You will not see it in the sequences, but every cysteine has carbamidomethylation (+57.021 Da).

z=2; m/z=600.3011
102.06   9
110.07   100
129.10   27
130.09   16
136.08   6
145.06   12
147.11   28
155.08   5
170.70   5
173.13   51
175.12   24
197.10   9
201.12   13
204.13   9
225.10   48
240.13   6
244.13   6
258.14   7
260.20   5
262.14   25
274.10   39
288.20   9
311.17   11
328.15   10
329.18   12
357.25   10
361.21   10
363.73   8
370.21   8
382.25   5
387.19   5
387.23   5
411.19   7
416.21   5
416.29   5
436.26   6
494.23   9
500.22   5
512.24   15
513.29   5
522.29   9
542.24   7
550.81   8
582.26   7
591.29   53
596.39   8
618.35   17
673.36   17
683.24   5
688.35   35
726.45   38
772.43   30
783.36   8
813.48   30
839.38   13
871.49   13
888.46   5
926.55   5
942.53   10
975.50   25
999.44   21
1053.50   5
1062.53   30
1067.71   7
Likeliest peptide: HSSSLPTEVDK
Probability: 99%
Elemental formula: C50H82N14O20 | Calculated mass: 1198.5830 Da | Error: +3.9 ppm | Intensity explained: 55% | Bond coverage: 8 of 10 | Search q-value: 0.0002 | Precursor neutral mass: 1198.588 Da | Residues whose order the peaks leave open: S4-L5, T7-E8
Labelled peaks:
102.06   9 immonium E
110.07   100 immonium H
129.10   27 y1-H2O
130.09   16 y1-NH3
136.08   6 ?
145.06   12 ?
147.11   28 y1
155.08   5 ?
170.70   5 ?
173.13   51 internal-SL-CO
175.12   24 ?
197.10   9 a2
201.12   13 internal-SL
204.13   9 ?
225.10   48 b2
240.13   6 ?
244.13   6 y2-H2O
258.14   7 ?
260.20   5 ?
262.14   25 y2
274.10   39 ?
288.20   9 ?
311.17   11 ?
328.15   10 internal-PTE
329.18   12 ?
357.25   10 ?
361.21   10 y3
363.73   8 ?
370.21   8 ?
382.25   5 ?
387.19   5 ?
387.23   5 ?
411.19   7 b8-H2O^2+
416.21   5 ?
416.29   5 ?
436.26   6 ?
494.23   9 b5-H2O
500.22   5 ?
512.24   15 b5
513.29   5 ?
522.29   9 ?
542.24   7 internal-PTEVD
550.81   8 ?
582.26   7 ?
591.29   53 y5
596.39   8 ?
618.35   17 ?
673.36   17 ?
683.24   5 ?
688.35   35 y6
726.45   38 ?
772.43   30 ?
783.36   8 ?
813.48   30 ?
839.38   13 b8
871.49   13 ?
888.46   5 y8
926.55   5 ?
942.53   10 ?
975.50   25 y9
999.44   21 ?
1053.50   5 ?
1062.53   30 y10
1067.71   7 ?

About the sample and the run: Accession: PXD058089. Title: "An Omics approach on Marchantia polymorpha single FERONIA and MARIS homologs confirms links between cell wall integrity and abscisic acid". The sample derives from Marchantia polymorpha. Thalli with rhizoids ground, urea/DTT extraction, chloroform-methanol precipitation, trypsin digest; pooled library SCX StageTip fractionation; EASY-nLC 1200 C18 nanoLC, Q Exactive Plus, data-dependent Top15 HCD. Sample conditions: run type: fraction series; material: thallus with rhizoids; pooled conditions: Tak-1, Tak-2, Mpfer-1, Mpmri-1; extract: strong cation exchange fractionation; fraction: SCX fraction 7. The sample was digested using trypsin. The measurements used Q Exactive Plus as the mass spectrometer and HCD for fragmentation.